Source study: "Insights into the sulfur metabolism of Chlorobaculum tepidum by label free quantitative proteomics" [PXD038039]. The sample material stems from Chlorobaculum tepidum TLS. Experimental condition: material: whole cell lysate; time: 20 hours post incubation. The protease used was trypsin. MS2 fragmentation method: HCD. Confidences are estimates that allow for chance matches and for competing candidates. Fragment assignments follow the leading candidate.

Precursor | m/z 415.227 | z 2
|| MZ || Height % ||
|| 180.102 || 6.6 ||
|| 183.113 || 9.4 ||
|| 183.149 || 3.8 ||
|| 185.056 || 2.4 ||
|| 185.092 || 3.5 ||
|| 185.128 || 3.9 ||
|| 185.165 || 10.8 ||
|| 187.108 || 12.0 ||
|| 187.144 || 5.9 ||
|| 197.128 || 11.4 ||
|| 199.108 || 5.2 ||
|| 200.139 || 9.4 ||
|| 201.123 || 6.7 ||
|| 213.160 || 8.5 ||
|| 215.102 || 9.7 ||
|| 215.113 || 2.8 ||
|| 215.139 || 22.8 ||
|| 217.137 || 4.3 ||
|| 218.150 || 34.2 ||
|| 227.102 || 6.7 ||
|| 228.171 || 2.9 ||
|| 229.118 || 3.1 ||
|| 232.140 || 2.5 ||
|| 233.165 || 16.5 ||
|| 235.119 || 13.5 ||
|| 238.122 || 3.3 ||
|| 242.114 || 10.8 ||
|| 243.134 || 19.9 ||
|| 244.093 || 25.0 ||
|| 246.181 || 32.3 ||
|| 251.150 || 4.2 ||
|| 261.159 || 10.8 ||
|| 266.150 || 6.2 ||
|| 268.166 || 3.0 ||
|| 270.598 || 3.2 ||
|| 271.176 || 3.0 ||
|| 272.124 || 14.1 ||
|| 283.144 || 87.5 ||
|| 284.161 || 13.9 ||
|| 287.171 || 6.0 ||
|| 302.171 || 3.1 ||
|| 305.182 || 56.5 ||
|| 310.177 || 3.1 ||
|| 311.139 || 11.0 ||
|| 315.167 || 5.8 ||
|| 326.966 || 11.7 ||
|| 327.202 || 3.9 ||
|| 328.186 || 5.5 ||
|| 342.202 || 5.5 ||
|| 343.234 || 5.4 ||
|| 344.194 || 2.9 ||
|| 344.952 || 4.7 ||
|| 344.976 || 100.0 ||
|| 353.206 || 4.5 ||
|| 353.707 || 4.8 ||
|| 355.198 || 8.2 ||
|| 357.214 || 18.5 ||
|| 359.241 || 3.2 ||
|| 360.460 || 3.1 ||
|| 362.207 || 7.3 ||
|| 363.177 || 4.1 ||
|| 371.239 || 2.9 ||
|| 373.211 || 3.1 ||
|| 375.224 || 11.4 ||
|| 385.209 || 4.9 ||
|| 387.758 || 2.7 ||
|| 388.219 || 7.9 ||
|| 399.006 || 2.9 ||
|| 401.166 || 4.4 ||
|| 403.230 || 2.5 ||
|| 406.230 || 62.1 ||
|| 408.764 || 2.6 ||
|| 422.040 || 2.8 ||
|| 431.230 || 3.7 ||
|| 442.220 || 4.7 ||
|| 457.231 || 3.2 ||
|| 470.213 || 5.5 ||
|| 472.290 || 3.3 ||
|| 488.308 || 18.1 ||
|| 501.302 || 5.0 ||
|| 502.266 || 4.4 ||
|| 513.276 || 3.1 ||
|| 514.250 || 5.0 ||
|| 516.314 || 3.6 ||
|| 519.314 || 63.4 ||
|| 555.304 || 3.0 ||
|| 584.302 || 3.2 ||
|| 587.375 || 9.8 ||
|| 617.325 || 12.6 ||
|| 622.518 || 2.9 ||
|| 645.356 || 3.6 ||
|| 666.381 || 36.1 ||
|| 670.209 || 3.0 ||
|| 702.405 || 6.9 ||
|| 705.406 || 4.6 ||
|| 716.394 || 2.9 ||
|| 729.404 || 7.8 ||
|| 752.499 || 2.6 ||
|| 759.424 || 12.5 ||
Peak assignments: 200.139 y2-H2O, 201.123 y2-NH3, 218.150 y2, 283.144 a2, 284.161 int ITS-H2O, 287.171 y3-H2O, 302.171 int ITS, 305.182 y3, 311.139 b2, 362.207 int FIT, 388.219 y4-H2O, 406.230 y4, 501.302 y5-H2O, 519.314 y5, 666.381 y6
Top hit: YFITSAK [high, 99%]
PTMs: none
Calculated mass: 828.4382 Da
Bonds covered: 5 of 6
Protein's organism: Chlorobaculum tepidum